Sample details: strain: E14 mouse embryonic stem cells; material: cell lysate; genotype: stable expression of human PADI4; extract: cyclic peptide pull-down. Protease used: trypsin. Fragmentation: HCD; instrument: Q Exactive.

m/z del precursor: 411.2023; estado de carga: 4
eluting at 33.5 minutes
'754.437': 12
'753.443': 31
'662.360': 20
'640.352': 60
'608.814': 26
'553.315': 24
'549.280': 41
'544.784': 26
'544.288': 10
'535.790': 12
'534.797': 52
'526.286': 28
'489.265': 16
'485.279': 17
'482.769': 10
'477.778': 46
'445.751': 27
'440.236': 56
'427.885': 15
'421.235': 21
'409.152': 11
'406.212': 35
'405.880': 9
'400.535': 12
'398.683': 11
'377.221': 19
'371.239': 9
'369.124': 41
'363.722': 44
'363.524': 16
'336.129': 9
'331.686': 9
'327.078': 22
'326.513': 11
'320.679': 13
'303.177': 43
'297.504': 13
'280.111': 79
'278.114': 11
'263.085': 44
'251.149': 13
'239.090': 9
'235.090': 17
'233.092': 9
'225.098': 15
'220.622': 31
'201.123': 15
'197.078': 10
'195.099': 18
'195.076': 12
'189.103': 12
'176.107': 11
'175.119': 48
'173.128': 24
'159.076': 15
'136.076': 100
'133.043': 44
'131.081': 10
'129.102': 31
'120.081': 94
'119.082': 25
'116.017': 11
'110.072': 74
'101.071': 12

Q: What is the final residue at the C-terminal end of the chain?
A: R, arginine.

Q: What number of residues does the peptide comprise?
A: A total of 13 residues.

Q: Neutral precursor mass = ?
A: The m/z less the proton mass (1.00728), all multiplied by 4, is 1640.780 Da.

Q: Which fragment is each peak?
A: y1 +R 175.119; y2 +Q 303.177; y3 +H 440.236; y3(2+) 220.622; y4 +I 553.315; y5 +S 640.352; y5(2+) 320.679; y6 +L 753.443; y6(2+) 377.221; y7(2+) +H 445.751; y7(3+) 297.504; y8(2+) +S 489.265; y8(3+) 326.513; b3 +C(cam)FT 409.152; y9-H2O(2+) 544.288; y9-NH3(2+) 544.784; y10-NH3(2+) 608.814; a1 133.043; a2 280.111; int. LS-CO 173.128; int. LS 201.123; int. SH 225.098; int. HL 251.149; immonium Q 101.071; immonium H 110.072; immonium F 120.081

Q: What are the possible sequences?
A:
- C(cam)FTQQSHLSIHQR (firm)